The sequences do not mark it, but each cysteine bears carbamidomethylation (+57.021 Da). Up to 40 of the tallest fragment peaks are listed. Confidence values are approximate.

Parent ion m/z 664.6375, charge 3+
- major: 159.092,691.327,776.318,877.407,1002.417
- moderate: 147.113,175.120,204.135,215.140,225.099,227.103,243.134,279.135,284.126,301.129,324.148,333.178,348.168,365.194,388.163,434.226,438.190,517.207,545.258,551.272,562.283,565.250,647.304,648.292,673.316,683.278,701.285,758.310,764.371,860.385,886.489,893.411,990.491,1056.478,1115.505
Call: SHYETTGPELWEQTEGK, probability 99%
Modifications: none
Formula: C87H126N22O32
Theoretical neutral mass: 1990.8908 Da
Backbone bonds with an ion: 12 of 16
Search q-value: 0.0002
Organism: Streptomyces rimosus
Observed mass: 1990.891 Da
Ion assignments:
* 877.407 = y7
* 691.327 = y6
* 1002.417 = b9
* 159.092 = Imm-W
* 776.318 = b7
* 225.099 = b2
* 758.310 = b7-H2O
* 990.491 = y8
* 434.226 = y4
* 204.135 = y2
* 227.103 = internal-PE
* 388.163 = b3
* 1115.505 = b10
* 562.283 = y5
* 517.207 = b4
* 545.258 = y5-NH3
* 860.385 = y7-NH3
* 673.316 = y6-H2O
* 301.129 = internal-HY
* 243.134 = internal-EL
* 333.178 = y3
* 701.285 = b6-H2O
* 147.113 = y1
* 284.126 = internal-GPE
* 215.140 = internal-EL-CO

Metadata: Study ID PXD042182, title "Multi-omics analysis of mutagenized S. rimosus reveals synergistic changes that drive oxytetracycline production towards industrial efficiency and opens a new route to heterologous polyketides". Taxon: Streptomyces rimosus subsp. rimosus. Conditions of this sample: material: cells. Digested with trypsin. Tandem mass spectra were obtained on Q Exactive HF. Where isotope peaks gave a fragment's charge, it was converted to its singly charged m/z.